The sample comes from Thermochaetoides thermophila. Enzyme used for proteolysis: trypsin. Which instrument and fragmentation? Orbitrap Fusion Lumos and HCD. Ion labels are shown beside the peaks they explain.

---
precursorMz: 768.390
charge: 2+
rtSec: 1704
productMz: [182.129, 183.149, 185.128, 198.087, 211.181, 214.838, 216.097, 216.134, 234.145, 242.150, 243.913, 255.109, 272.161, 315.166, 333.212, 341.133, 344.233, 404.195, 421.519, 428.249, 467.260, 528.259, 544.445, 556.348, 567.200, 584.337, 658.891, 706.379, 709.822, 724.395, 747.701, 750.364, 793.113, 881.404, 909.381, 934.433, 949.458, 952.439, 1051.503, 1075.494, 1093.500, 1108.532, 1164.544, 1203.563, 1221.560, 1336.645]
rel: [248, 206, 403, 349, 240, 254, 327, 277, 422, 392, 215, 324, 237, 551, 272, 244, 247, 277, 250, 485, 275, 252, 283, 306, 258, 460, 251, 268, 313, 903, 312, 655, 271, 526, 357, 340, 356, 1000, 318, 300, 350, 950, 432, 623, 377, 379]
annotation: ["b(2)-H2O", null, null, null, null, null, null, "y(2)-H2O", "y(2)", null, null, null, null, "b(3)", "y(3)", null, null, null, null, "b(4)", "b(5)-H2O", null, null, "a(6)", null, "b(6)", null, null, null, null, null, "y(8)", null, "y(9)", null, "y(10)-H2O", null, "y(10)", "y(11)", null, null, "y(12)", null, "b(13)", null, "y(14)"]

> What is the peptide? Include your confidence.
KADIGVAMGSGTDVSK (prob. 0.99)

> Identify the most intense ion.
The ion y(10) accounts for m/z 952.439: the last 10 residues (AMGSGTDVSK), charge 1+.